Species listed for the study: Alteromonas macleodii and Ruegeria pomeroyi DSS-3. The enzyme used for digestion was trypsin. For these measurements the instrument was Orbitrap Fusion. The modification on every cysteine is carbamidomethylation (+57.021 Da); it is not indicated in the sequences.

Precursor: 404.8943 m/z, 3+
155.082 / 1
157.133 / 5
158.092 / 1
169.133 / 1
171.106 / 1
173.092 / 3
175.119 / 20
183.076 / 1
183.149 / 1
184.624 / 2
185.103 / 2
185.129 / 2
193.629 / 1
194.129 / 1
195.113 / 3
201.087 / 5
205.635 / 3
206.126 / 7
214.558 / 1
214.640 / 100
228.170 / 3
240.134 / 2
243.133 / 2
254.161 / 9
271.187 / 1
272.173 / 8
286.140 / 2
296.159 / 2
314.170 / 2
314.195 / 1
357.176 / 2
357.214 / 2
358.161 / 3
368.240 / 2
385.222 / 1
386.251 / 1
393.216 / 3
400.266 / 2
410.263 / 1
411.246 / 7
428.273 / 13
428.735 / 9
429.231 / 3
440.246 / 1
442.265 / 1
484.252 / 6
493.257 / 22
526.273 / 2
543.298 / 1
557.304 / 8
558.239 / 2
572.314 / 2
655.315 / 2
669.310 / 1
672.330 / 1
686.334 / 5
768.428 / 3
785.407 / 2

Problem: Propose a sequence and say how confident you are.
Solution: VKEALEDPRR
Reliability: 99%
Not ruled out: -

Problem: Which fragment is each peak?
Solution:
m/z 175.12: y1
m/z 428.27: y3
m/z 214.64: y3^2
m/z 543.30: y4
m/z 393.22: y6^2
m/z 428.74: y7^2
m/z 493.26: y8^2
m/z 557.30: y9^2
m/z 228.17: b2
m/z 357.21: b3
m/z 785.41: b7
m/z 158.09: y1-17
m/z 314.20: y2-17
m/z 410.26: y3-18
m/z 411.25: y3-17
m/z 206.13: y3-17^2
m/z 526.27: y4-17
m/z 655.32: y5-17
m/z 484.25: y8-18^2
m/z 157.13: int(AL-28)
m/z 173.09: int(EA-28)
m/z 183.08: int(EA-18)
m/z 185.13: int(AL)
m/z 201.09: int(EA)
m/z 243.13: int(LE)
m/z 254.16: int(PR)
m/z 296.16: int(EAL-18)
m/z 314.17: int(EAL)
m/z 358.16: int(LED)
m/z 442.27: int(KEAL)